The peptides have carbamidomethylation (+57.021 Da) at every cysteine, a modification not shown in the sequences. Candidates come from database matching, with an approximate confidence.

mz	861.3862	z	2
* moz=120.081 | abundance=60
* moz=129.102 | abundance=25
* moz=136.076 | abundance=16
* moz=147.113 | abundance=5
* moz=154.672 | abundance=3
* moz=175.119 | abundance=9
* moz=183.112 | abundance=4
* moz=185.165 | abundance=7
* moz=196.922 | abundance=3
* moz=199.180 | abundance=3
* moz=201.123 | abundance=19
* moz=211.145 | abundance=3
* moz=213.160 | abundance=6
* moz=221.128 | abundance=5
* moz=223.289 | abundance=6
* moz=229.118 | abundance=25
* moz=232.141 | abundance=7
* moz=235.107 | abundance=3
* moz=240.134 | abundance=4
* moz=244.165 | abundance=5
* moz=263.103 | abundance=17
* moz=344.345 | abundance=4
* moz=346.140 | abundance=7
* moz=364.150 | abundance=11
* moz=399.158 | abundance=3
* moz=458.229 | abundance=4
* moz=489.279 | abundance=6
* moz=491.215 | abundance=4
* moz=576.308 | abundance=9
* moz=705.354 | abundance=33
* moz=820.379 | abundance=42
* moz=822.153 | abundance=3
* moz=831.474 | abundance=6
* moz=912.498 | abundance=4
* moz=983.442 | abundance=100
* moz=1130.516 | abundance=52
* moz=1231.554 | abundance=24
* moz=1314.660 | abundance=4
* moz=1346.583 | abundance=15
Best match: LDFDTFYDESGSIGR - 99%
Modifications: none | Chemical formula: C76H108N18O28 | Calculated monoisotopic mass: 1720.7580 Da | Precursor error: -0.1 ppm | Source protein: glycine--tRNA ligase (glyS, A0A060HNI3) | Position in protein: 451-465 | Protein's organism: Nitrososphaera viennensis | Order taken from the database: L1-D2, G11-I13
Ions assigned:
- y_1, 175.12
- y_2, 232.14
- y_5, 489.28
- y_6, 576.31
- y_7, 705.35
- y_8, 820.38
- y_9, 983.44
- y_10, 1130.52
- y_11, 1231.55
- y_12, 1346.58
- b_2, 229.12
- b_4, 491.22
- a_2, 201.12
- int. DF-CO, 235.11
- int. DF, 263.10
- int. FDT-H2O, 346.14
- int. FDT, 364.15
- immonium F, 120.08
- immonium Y, 136.08

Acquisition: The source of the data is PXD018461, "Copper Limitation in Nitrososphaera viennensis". The sample was sourced from Nitrososphaera viennensis EN76. Sample details: strain: EN76; material: cells; treatment: copper limitation (TETA chelator); time: 13 days; extract: TRIzol protein extract. The sample was digested using trypsin. Instrument of acquisition: Q Exactive Plus. Fragments with a clear isotope pattern were recalculated as singly charged ions.